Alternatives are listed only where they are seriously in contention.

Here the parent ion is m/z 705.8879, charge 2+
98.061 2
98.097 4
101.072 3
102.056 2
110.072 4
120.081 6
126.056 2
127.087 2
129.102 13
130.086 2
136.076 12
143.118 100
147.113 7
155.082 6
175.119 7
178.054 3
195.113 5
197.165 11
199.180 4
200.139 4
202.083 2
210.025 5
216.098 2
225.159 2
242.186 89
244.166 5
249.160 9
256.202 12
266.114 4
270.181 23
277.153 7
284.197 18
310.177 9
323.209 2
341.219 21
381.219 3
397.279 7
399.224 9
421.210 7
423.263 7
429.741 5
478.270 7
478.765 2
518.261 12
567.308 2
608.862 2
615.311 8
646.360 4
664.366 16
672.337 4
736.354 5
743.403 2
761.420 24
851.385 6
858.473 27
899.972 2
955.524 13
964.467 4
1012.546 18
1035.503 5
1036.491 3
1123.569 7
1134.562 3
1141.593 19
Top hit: [+57.0215]-LVEGPPPPPEPPK
Assignment confidence: favoured
Observed mass: 1409.761 Da
Fragment annotation:
  102.056 imm. E
  127.087 internal-GP-CO
  129.102 y1-H2O+
  130.086 y1-NH3+
  143.118 a1+
  147.113 y1+
  155.082 internal-GP
  195.113 internal-PP
  242.186 a2+
  244.166 y2+
  270.181 b2+
  323.209 y3-H2O+
  341.219 y3+
  399.224 b3+
  421.210 internal-PPPE
  429.741 y8++
  478.270 y9++
  518.261 internal-PPPPE
  567.308 y5+
  615.311 internal-PPPPPE
  646.360 y6-H2O+
  664.366 y6+
  743.403 y7-H2O+
  761.420 y7+
  858.473 y8+
  955.524 y9+
  1012.546 y10+
  1123.569 y11-H2O+
  1141.593 y11+

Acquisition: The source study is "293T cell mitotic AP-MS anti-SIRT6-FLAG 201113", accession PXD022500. The sample comes from Homo sapiens. Conditions of this sample: strain: HEK293T; material: cells; treatment: paclitaxel (mitotic arrest); time: mitosis; medium: DMEM with 10% fetal bovine serum; extract: anti-FLAG immunoprecipitation, in-gel digest. The peptides come from proteins digested with trypsin. Measured on Q Exactive HF (HCD).